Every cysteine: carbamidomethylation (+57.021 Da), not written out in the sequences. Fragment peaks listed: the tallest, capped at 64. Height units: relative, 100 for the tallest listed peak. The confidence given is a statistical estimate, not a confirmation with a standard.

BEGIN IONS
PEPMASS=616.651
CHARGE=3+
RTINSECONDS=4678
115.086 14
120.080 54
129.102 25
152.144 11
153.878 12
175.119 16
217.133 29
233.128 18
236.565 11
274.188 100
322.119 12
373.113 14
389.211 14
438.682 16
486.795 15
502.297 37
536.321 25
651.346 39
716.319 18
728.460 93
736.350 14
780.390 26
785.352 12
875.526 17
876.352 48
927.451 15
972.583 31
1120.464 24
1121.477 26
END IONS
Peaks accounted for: {"Imm-F": 120.080, "y(1)": 175.119, "y(2)": 274.188, "int(PDC)": 373.113, "y(3)": 389.211, "b(7)²⁺": 438.682, "y(8)²⁺": 486.795, "y(4)": 502.297, "b(6)": 716.319, "y(6)": 728.460, "y(7)": 875.526, "b(7)": 876.352, "y(8)": 972.583, "b(9)": 1120.464, "b(9)+i": 1121.477}
Putative peptide: DKPYPDCPFLLLDVR (secure)
Modified residues: only the fixed ones
Matched intensity: 67%
Protein match: Centrosomal protein of 41 kDa (CEP41, Q9BYV8)
Residues: 165-179
Protein's organism: Homo sapiens

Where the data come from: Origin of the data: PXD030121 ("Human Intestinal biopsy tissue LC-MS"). The sample was prepared from Homo sapiens. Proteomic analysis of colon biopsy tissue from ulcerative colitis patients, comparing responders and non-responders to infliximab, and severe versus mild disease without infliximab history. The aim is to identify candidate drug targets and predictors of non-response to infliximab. Sample details: material: colon biopsy tissue; clinical group: severe ulcerative colitis; treatment: none (no infliximab history). Digest: trypsin. Peptides were fragmented with HCD and the spectra were recorded on Orbitrap Exploris 480.